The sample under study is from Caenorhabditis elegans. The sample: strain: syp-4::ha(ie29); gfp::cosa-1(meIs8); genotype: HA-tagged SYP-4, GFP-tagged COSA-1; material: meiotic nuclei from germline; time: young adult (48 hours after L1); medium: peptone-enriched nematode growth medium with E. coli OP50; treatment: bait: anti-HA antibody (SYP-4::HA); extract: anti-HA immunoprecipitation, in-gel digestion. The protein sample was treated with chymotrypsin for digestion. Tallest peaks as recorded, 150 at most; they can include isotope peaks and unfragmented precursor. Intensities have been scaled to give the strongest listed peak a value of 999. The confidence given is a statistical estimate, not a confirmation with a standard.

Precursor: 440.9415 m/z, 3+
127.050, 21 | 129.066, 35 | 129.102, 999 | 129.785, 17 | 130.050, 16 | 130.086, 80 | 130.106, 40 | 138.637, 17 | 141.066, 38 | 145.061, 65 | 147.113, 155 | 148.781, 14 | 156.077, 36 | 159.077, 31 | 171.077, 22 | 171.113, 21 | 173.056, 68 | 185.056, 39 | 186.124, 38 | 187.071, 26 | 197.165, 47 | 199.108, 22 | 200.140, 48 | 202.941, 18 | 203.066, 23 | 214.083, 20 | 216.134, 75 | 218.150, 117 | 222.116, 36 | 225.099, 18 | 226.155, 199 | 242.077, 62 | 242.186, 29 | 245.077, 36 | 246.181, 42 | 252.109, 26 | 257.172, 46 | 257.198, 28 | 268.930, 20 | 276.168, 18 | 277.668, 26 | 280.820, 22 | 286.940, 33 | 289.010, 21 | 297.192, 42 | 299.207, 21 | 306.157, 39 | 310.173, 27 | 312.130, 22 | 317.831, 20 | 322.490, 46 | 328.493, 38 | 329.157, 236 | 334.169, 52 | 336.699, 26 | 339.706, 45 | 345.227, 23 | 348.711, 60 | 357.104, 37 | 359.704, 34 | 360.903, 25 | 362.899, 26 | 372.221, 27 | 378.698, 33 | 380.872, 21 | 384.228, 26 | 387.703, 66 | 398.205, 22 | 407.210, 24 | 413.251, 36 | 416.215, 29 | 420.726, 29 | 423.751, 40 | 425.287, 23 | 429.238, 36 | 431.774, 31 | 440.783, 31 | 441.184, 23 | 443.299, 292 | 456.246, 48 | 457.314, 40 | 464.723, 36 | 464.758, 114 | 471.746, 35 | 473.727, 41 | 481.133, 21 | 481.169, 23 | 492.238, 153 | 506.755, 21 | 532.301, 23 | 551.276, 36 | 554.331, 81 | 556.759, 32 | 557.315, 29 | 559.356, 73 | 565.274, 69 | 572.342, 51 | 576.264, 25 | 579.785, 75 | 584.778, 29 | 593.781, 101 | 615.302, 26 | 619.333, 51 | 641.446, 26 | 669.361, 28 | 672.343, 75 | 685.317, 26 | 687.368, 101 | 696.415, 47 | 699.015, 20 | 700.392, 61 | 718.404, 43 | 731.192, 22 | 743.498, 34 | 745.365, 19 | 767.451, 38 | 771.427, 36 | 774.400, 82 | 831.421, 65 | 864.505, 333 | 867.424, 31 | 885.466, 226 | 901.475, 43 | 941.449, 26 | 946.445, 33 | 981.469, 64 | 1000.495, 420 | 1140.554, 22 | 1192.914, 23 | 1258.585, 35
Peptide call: SKKIPAHNAKVK
Match probability: 90%
Mods: none
Elemental formula: C59H105N19O15
Calculated monoisotopic mass: 1319.8038 Da
Explained intensity: 26%
Bond coverage: 7 of 11
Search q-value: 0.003
From protein: Probable citrate synthase, mitochondrial (cts-1, P34575)
Location: 40-51
Species: Caenorhabditis elegans
Neutral mass: 1319.803 Da
Order not fixed by the main ion series: S1-K2, K3-I4, N8-K10
Fragment annotation: y1-H2O = 129.102, y1-NH3 = 130.086, y1 = 147.113, b2-NH3 = 199.108, b2 = 216.134, y2 = 246.181, y6++ = 348.711, y7++ = 384.228, b4 = 457.314, y5 = 559.356, y6 = 696.415, y7 = 767.451, y8 = 864.505